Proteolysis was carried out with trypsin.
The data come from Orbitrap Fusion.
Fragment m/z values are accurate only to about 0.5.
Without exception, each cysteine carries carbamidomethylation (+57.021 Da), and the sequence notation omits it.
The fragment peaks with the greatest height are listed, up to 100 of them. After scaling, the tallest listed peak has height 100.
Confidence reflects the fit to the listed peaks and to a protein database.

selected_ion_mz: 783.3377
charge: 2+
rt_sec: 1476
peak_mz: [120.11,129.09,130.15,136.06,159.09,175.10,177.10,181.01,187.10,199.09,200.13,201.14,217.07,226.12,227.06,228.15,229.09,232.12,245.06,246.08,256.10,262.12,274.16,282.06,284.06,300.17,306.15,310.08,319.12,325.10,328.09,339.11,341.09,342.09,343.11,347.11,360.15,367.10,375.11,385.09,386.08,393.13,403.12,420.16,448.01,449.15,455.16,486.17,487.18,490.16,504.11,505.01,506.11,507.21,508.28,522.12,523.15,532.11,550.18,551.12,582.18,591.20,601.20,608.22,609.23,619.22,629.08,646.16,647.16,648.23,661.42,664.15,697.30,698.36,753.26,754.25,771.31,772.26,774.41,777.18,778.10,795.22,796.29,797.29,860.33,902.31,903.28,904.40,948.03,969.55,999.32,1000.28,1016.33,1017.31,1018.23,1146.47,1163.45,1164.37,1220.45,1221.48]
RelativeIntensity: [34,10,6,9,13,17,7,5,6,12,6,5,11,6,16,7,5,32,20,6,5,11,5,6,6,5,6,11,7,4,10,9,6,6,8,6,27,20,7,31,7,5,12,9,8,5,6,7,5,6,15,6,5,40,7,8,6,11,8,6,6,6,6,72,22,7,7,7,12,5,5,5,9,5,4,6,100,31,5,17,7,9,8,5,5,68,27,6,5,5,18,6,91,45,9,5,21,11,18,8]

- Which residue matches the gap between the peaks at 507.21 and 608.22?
  The residue matching the gap of 101.01 is threonine (T), residue mass 101.05.

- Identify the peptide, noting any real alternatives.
  EDTGFNMYTFQGR (0.99)

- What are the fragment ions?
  {"175.10": "y1 +R", "232.12": "y2 +G", "360.15": "y3 +Q", "507.21": "y4 +F", "608.22": "y5 +T", "771.31": "y6 +Y", "902.31": "y7 +M", "1016.33": "y8 +N", "1163.45": "y9 +F", "582.18": "y9++", "1220.45": "y10 +G", "245.06": "b2 +ED", "403.12": "b4 +TG", "550.18": "b5 +F", "664.15": "b6 +N", "795.22": "b7 +M", "343.11": "y3-NH3", "490.16": "y4-NH3", "591.20": "y5-NH3", "753.26": "y6-H2O", "754.25": "y6-NH3", "999.32": "y8-NH3", "1146.47": "y9-NH3", "227.06": "b2-H2O", "328.09": "b3-H2O", "385.09": "b4-H2O", "532.11": "b5-H2O", "646.16": "b6-H2O", "647.16": "b6-NH3", "777.18": "b7-H2O", "217.07": "a2", "375.11": "a4", "522.12": "a5", "120.11": "immonium F", "136.06": "immonium Y", "386.08": "b4-H2O isotope", "508.28": "y4 isotope", "609.23": "y5 isotope", "648.23": "b6-NH3 isotope", "772.26": "y6 isotope", "778.10": "b7-H2O isotope", "903.28": "y7 isotope", "1000.28": "y8-NH3 isotope", "1017.31": "y8 isotope", "1164.37": "y9 isotope", "1221.48": "y10 isotope"}

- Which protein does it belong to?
  Eukaryotic translation initiation factor 3 subunit B (eIF3b, Q0E940, Drosophila melanogaster), residues 558 to 570.

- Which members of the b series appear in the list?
  b2, b4, b5, b6 and b7.